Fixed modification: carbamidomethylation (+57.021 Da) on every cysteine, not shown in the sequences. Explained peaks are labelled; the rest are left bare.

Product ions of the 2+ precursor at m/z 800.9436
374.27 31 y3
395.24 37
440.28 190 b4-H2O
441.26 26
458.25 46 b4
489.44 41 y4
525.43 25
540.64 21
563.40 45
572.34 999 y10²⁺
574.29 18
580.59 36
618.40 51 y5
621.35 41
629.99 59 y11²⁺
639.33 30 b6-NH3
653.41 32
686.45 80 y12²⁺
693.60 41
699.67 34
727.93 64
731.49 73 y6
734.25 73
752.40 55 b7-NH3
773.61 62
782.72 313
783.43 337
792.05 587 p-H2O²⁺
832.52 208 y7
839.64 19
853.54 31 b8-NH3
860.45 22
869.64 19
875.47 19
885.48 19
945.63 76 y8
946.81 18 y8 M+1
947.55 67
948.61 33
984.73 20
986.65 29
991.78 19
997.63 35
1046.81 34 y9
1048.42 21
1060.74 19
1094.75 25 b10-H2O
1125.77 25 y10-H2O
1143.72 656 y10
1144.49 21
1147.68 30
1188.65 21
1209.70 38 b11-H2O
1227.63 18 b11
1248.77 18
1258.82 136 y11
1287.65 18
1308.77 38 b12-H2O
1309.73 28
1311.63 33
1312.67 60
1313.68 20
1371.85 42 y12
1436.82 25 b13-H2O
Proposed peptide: QTIDPTLTLEDVKK
P(correct): 99%
Chemical formula: C70H121N17O25; Calculated monoisotopic mass: 1599.8720 Da; Error: +0.4 ppm; Protein: RNA polymerase sigma factor SigA (sigA, P0A0I8); Protein positions: 11-24; Taxon: Staphylococcus aureus; Precursor neutral mass: 1599.873 Da; Order not shown by the fragments: Q1-T2, V12-K14

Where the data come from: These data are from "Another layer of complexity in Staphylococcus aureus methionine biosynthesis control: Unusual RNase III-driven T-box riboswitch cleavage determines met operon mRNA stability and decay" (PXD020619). The sample originates from Staphylococcus aureus subsp. aureus str. Newman. Sample details: strain: Newman; material: cells; medium: chemically defined medium without methionine; treatment: methionine addition after methionine deprivation; dose: 10 mM methionine. The proteins had been digested by trypsin. Fragment m/z values are accurate only to about 0.5.